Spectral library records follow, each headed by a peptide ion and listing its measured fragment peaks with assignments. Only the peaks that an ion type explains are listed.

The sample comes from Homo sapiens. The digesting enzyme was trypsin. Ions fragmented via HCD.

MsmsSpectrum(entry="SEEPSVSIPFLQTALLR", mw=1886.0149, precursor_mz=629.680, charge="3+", moz=[101.071, 102.055, 120.081, 158.093, 175.119, 189.087, 217.082, 288.203, 346.126, 573.375, 701.430, 814.517, 961.577, 1058.639], intensity=[0.10, 0.11, 1.00, 0.08, 0.54, 0.25, 0.23, 0.09, 0.08, 0.18, 0.32, 0.18, 0.11, 0.32], assignment=["immonium Q", "immonium E", "immonium F", "y1-NH3", "y1", "a2", "b2", "y2", "b3", "y5", "y6", "y7", "y8", "y9"])
Estimated confidence: 0.99